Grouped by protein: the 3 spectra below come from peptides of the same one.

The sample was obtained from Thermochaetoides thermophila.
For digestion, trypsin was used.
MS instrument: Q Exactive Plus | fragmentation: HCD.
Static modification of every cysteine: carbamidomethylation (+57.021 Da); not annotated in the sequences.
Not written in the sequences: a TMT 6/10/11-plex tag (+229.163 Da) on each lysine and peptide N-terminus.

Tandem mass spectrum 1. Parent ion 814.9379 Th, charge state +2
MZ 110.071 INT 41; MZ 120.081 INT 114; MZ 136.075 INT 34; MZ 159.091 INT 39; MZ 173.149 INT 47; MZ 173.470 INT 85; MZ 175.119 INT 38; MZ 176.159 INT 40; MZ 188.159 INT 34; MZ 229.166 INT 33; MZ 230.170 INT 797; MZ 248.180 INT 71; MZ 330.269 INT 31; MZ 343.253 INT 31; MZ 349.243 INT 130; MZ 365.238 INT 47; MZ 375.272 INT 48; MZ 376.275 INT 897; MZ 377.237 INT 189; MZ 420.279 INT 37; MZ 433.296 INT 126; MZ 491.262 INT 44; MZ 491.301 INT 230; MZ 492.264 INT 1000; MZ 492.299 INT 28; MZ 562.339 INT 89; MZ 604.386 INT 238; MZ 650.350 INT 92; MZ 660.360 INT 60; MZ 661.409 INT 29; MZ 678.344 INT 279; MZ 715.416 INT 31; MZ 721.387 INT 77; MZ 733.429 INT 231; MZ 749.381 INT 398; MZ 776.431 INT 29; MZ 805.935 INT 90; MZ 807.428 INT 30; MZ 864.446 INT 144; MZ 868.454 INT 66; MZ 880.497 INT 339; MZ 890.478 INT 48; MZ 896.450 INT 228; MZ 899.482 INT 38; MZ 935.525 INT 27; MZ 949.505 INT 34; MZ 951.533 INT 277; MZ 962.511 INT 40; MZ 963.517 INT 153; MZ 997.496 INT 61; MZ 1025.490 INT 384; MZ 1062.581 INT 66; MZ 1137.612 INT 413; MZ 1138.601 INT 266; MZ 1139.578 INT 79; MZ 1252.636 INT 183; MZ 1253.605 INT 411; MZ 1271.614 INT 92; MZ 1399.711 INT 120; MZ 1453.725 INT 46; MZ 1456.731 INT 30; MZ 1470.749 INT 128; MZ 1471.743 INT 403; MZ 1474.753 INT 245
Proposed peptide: FDWAFEIDK
Chance of being right: 99%
Identified fragments:
MZ 110.071 INT 41 <?>; MZ 120.081 INT 114 <immonium F>; MZ 136.075 INT 34 <?>; MZ 159.091 INT 39 <immonium W>; MZ 173.149 INT 47 <?>; MZ 173.470 INT 85 <?>; MZ 175.119 INT 38 <?>; MZ 176.159 INT 40 <?>; MZ 188.159 INT 34 <?>; MZ 229.166 INT 33 <?>; MZ 230.170 INT 797 <tag ion>; MZ 248.180 INT 71 <?>; MZ 330.269 INT 31 <?>; MZ 343.253 INT 31 <?>; MZ 349.243 INT 130 <a1>; MZ 365.238 INT 47 <?>; MZ 375.272 INT 48 <?>; MZ 376.275 INT 897 <y1>; MZ 377.237 INT 189 <b1>; MZ 420.279 INT 37 <?>; MZ 433.296 INT 126 <?>; MZ 491.262 INT 44 <?>; MZ 491.301 INT 230 <y2>; MZ 492.264 INT 1000 <b2>; MZ 492.299 INT 28 <?>; MZ 562.339 INT 89 <?>; MZ 604.386 INT 238 <y3>; MZ 650.350 INT 92 <a3>; MZ 660.360 INT 60 <?>; MZ 661.409 INT 29 <?>; MZ 678.344 INT 279 <b3>; MZ 715.416 INT 31 <y4-H2O>; MZ 721.387 INT 77 <a4>; MZ 733.429 INT 231 <y4>; MZ 749.381 INT 398 <b4>; MZ 776.431 INT 29 <?>; MZ 805.935 INT 90 <precursor-H2O++>; MZ 807.428 INT 30 <?>; MZ 864.446 INT 144 <?>; MZ 868.454 INT 66 <a5>; MZ 880.497 INT 339 <y5>; MZ 890.478 INT 48 <?>; MZ 896.450 INT 228 <b5>; MZ 899.482 INT 38 <?>; MZ 935.525 INT 27 <?>; MZ 949.505 INT 34 <?>; MZ 951.533 INT 277 <y6>; MZ 962.511 INT 40 <?>; MZ 963.517 INT 153 <?>; MZ 997.496 INT 61 <a6>; MZ 1025.490 INT 384 <b6>; MZ 1062.581 INT 66 <?>; MZ 1137.612 INT 413 <y7>; MZ 1138.601 INT 266 <?>; MZ 1139.578 INT 79 <?>; MZ 1252.636 INT 183 <y8>; MZ 1253.605 INT 411 <b8>; MZ 1271.614 INT 92 <?>; MZ 1399.711 INT 120 <?>; MZ 1453.725 INT 46 <?>; MZ 1456.731 INT 30 <?>; MZ 1470.749 INT 128 <?>; MZ 1471.743 INT 403 <?>; MZ 1474.753 INT 245 <?>

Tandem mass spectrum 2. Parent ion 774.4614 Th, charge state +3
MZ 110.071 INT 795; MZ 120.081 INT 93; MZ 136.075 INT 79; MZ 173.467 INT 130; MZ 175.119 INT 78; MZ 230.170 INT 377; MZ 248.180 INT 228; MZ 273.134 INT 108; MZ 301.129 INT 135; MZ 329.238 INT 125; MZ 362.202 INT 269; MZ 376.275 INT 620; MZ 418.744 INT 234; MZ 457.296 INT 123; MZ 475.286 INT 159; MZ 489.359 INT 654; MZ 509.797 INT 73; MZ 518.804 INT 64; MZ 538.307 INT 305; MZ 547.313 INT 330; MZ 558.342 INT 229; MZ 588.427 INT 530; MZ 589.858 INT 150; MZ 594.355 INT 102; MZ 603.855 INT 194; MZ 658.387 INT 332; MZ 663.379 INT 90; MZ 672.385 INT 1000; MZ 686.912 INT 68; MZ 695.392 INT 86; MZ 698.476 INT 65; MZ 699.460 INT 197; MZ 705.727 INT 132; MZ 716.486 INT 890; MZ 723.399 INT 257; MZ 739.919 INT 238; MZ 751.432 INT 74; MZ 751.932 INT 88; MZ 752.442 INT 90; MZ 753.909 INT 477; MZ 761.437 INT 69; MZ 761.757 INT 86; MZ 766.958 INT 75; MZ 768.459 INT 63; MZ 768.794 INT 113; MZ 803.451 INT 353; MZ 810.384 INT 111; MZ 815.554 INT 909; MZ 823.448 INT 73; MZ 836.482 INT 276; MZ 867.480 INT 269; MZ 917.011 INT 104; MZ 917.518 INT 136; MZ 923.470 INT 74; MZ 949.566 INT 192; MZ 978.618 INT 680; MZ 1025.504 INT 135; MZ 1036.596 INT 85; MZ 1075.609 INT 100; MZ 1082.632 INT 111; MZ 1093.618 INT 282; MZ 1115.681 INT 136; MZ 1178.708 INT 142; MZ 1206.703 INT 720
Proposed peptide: VQHEILSGLHYVQVIK
Chance of being right: 99%
Identified fragments:
MZ 110.071 INT 795 <immonium H>; MZ 120.081 INT 93 <?>; MZ 136.075 INT 79 <immonium Y>; MZ 173.467 INT 130 <?>; MZ 175.119 INT 78 <?>; MZ 230.170 INT 377 <tag ion>; MZ 248.180 INT 228 <?>; MZ 273.134 INT 108 <int(HY-CO)>; MZ 301.129 INT 135 <int(HY)>; MZ 329.238 INT 125 <b1>; MZ 362.202 INT 269 <b4++>; MZ 376.275 INT 620 <y1>; MZ 418.744 INT 234 <b5++>; MZ 457.296 INT 123 <b2>; MZ 475.286 INT 159 <b6++>; MZ 489.359 INT 654 <y2>; MZ 509.797 INT 73 <b7-H2O++>; MZ 518.804 INT 64 <b7++>; MZ 538.307 INT 305 <b8-H2O++>; MZ 547.313 INT 330 <b8++>; MZ 558.342 INT 229 <y7++>; MZ 588.427 INT 530 <y3>; MZ 589.858 INT 150 <?>; MZ 594.355 INT 102 <b3>; MZ 603.855 INT 194 <b9++>; MZ 658.387 INT 332 <?>; MZ 663.379 INT 90 <b10-H2O++>; MZ 672.385 INT 1000 <b10++>; MZ 686.912 INT 68 <y10++>; MZ 695.392 INT 86 <?>; MZ 698.476 INT 65 <y4-H2O>; MZ 699.460 INT 197 <y4-NH3>; MZ 705.727 INT 132 <?>; MZ 716.486 INT 890 <y4>; MZ 723.399 INT 257 <b4>; MZ 739.919 INT 238 <?>; MZ 751.432 INT 74 <?>; MZ 751.932 INT 88 <?>; MZ 752.442 INT 90 <?>; MZ 753.909 INT 477 <b11++>; MZ 761.437 INT 69 <?>; MZ 761.757 INT 86 <?>; MZ 766.958 INT 75 <?>; MZ 768.459 INT 63 <precursor-H2O+++>; MZ 768.794 INT 113 <precursor-NH3+++>; MZ 803.451 INT 353 <b12++>; MZ 810.384 INT 111 <?>; MZ 815.554 INT 909 <y5>; MZ 823.448 INT 73 <?>; MZ 836.482 INT 276 <b5>; MZ 867.480 INT 269 <b13++>; MZ 917.011 INT 104 <b14++>; MZ 917.518 INT 136 <b14++ 13C>; MZ 923.470 INT 74 <?>; MZ 949.566 INT 192 <b6>; MZ 978.618 INT 680 <y6>; MZ 1025.504 INT 135 <?>; MZ 1036.596 INT 85 <b7>; MZ 1075.609 INT 100 <b8-H2O>; MZ 1082.632 INT 111 <?>; MZ 1093.618 INT 282 <b8>; MZ 1115.681 INT 136 <y7>; MZ 1178.708 INT 142 <a9>; MZ 1206.703 INT 720 <b9>

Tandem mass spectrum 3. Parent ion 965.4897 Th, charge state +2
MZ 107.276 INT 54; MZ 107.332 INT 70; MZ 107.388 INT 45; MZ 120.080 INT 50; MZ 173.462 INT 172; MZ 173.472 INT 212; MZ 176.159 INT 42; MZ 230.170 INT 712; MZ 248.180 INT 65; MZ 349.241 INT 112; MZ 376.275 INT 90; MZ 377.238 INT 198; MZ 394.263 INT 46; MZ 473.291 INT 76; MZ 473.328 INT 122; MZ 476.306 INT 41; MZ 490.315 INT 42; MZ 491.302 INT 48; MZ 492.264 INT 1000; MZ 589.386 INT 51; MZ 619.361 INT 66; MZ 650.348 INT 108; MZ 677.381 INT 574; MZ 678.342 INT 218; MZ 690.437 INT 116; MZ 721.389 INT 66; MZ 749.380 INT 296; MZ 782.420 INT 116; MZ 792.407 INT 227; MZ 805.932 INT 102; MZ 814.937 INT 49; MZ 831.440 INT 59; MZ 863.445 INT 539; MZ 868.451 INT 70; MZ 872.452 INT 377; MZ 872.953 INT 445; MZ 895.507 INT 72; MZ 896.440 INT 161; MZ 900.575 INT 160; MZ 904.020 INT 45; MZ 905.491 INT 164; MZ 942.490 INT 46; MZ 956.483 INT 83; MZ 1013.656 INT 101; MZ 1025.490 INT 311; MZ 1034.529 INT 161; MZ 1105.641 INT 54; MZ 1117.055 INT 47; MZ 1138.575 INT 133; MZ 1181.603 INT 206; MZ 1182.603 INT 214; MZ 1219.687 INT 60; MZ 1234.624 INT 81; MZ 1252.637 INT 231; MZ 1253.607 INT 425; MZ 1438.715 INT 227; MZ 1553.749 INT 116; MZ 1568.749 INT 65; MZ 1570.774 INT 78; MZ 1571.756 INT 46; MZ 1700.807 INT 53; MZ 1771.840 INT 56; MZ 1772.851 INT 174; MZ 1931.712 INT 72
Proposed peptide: FDWAFEIDKDW
Chance of being right: 99%
Identified fragments:
MZ 107.276 INT 54 <?>; MZ 107.332 INT 70 <?>; MZ 107.388 INT 45 <?>; MZ 120.080 INT 50 <immonium F>; MZ 173.462 INT 172 <?>; MZ 173.472 INT 212 <?>; MZ 176.159 INT 42 <?>; MZ 230.170 INT 712 <tag ion>; MZ 248.180 INT 65 <?>; MZ 349.241 INT 112 <a1>; MZ 376.275 INT 90 <?>; MZ 377.238 INT 198 <b1>; MZ 394.263 INT 46 <?>; MZ 473.291 INT 76 <int(DK)>; MZ 473.328 INT 122 <?>; MZ 476.306 INT 41 <?>; MZ 490.315 INT 42 <?>; MZ 491.302 INT 48 <?>; MZ 492.264 INT 1000 <b2>; MZ 589.386 INT 51 <?>; MZ 619.361 INT 66 <?>; MZ 650.348 INT 108 <a3>; MZ 677.381 INT 574 <y3>; MZ 678.342 INT 218 <b3>; MZ 690.437 INT 116 <?>; MZ 721.389 INT 66 <a4>; MZ 749.380 INT 296 <b4>; MZ 782.420 INT 116 <?>; MZ 792.407 INT 227 <y4>; MZ 805.932 INT 102 <b9++>; MZ 814.937 INT 49 <?>; MZ 831.440 INT 59 <?>; MZ 863.445 INT 539 <b10++>; MZ 868.451 INT 70 <a5>; MZ 872.452 INT 377 <?>; MZ 872.953 INT 445 <?>; MZ 895.507 INT 72 <?>; MZ 896.440 INT 161 <b5>; MZ 900.575 INT 160 <?>; MZ 904.020 INT 45 <?>; MZ 905.491 INT 164 <y5>; MZ 942.490 INT 46 <?>; MZ 956.483 INT 83 <precursor-H2O++>; MZ 1013.656 INT 101 <?>; MZ 1025.490 INT 311 <b6>; MZ 1034.529 INT 161 <y6>; MZ 1105.641 INT 54 <?>; MZ 1117.055 INT 47 <?>; MZ 1138.575 INT 133 <b7>; MZ 1181.603 INT 206 <y7>; MZ 1182.603 INT 214 <y7 13C>; MZ 1219.687 INT 60 <?>; MZ 1234.624 INT 81 <y8-H2O>; MZ 1252.637 INT 231 <y8>; MZ 1253.607 INT 425 <b8>; MZ 1438.715 INT 227 <y9>; MZ 1553.749 INT 116 <y10>; MZ 1568.749 INT 65 <?>; MZ 1570.774 INT 78 <?>; MZ 1571.756 INT 46 <?>; MZ 1700.807 INT 53 <?>; MZ 1771.840 INT 56 <?>; MZ 1772.851 INT 174 <?>; MZ 1931.712 INT 72 <?>
Probably mixed in: FVLTPIIIQEGSFGGPILYENK (3+), giving y1 376.275, b2 476.306, y2 490.315, b3 589.386, y3 619.361, b4 690.437, y4 782.420, y5 895.507, b6 900.575, b7 1013.656, y7 1105.641, y9 1219.687

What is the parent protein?
Rho GDP-dissociation inhibitor-like protein (CTHT_0036910, G0S7N0, Chaetomium thermophilum).

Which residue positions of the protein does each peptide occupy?
VQHEILSGLHYVQVIK (136-151), FDWAFEIDK (215-223), FDWAFEIDKDW (215-225).

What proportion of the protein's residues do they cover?
Residues covered: 27; residues in the protein: 225; coverage: 12%.